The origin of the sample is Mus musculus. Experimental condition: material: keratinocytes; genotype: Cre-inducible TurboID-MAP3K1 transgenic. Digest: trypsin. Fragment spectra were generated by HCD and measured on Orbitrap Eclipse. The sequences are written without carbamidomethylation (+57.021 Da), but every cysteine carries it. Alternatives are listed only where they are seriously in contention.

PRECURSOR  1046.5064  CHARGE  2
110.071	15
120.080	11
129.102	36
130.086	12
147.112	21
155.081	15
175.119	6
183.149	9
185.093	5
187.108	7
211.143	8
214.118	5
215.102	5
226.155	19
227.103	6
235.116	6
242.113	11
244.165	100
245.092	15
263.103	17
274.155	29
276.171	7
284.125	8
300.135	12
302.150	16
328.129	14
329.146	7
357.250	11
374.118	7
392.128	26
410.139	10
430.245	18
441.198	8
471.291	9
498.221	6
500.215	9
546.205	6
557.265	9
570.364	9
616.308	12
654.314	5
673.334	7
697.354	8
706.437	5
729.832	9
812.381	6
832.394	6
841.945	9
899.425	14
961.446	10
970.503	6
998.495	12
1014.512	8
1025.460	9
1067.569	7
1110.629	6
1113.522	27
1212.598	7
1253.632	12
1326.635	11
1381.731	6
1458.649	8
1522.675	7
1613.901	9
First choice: [Formyl]-FSM[Oxidation]PGFKGEGPEVDVNLPK
Confidence: more likely than not
Next best: FS[Formyl]M[Oxidation]PGFKGEGPEVDVNLPK (less likely)
Protein match: AHNAK nucleoprotein (Ahnak, E9Q616)
Organism: Mus musculus
Observed mass: 2090.998 Da
Fragment assignments under the best match:
m/z 147.112: y1
m/z 244.165: y2
m/z 357.250: y3
m/z 471.291: y4
m/z 570.364: y5
m/z 1067.569: y10
m/z 1253.632: y12
m/z 1381.731: y13
m/z 841.945: y16 2+
m/z 263.103: b2
m/z 410.139: b3
m/z 1522.675: b14
m/z 129.102: y1-H2O
m/z 130.086: y1-NH3
m/z 226.155: y2-H2O
m/z 245.092: b2-H2O
m/z 392.128: b3-H2O
m/z 500.215: b5-CH4SO
m/z 546.205: b5-H2O
m/z 832.394: b8-CH4SO
m/z 961.446: b9-CH4SO
m/z 1458.649: b14-CH4SO
m/z 1014.512: prec-CH4SO 2+
m/z 284.125: internal EGP
m/z 302.150: internal PGF
m/z 329.146: internal DVN
m/z 430.245: internal PGFK
m/z 441.198: internal PEVD
m/z 616.308: internal PGFKGE
m/z 654.314: internal PEVDVN
m/z 120.080: immonium F